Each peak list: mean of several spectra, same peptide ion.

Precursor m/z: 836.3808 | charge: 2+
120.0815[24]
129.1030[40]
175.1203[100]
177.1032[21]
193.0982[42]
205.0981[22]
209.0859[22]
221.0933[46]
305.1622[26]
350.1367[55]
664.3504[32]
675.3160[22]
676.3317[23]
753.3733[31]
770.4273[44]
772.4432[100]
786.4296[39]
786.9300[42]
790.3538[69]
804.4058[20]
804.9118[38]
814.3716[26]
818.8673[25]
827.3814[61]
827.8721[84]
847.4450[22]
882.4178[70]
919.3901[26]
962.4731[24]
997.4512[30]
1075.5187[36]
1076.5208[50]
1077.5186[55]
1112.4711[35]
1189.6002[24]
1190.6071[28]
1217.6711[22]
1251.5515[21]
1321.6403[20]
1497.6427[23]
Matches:
1. GFAQRDDEQMTAFR: 0.90
Molecular formula: C70H106N22O24S
Monoisotopic mass: 1670.7471 Da
Ion assignments:
- 120.0815: imm. F
- 175.1203: y1
- 177.1032: a2
- 205.0981: b2
- 305.1622: y2-NH3
- 675.3160: b6
- 753.3733: y6
- 790.3538: b7
- 827.3814: p-H2O++
- 827.8721: p-NH3++
- 882.4178: y7
- 919.3901: b8
- 997.4512: y8
- 1112.4711: y9
- 1251.5515: y10-NH3
- 1497.6427: b13

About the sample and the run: Source species: Escherichia coli. Fragmentation = HCD.